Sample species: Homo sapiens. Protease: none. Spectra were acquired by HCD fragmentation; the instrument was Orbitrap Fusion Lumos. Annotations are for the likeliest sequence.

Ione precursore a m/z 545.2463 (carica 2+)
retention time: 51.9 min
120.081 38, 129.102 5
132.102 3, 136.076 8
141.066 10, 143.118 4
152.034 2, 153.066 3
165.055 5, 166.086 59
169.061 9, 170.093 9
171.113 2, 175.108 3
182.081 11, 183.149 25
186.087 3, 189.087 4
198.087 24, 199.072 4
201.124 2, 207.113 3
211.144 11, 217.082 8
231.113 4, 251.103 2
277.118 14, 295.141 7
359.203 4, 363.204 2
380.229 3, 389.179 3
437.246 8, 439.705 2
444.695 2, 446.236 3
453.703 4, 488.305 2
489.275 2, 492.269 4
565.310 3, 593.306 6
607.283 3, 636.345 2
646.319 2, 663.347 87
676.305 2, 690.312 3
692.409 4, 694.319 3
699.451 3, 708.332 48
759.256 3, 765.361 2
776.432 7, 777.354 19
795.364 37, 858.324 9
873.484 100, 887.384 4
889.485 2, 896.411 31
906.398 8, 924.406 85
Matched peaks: 120.081 (immonium F) | 166.086 (y1) | 175.108 (a2) | 189.087 (int SE-CO) | 199.072 (int SE-H2O) | 217.082 (int SE) | 277.118 (y2-H2O) | 359.203 (b3) | 389.179 (b7-H2O^2) | 446.236 (b4) | 453.703 (b8-H2O^2) | 565.310 (a5) | 593.306 (b5) | 708.332 (b6) | 777.354 (b7-H2O) | 795.364 (b7) | 887.384 (y7) | 896.411 (a8) | 906.398 (b8-H2O) | 924.406 (b8)
Leading candidate: TTRSFDSEF (99%)
PTMs: none; Theoretical neutral mass: 1088.4775 Da; Mass error: +0.5 ppm; Cleavages seen: 7 of 8; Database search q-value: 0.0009; Protein match: Cytoplasmic dynein 1 heavy chain 1 (DYNC1H1, Q14204); Protein's organism: Homo sapiens; Neutral mass: 1088.478 Da; Order taken from the database: none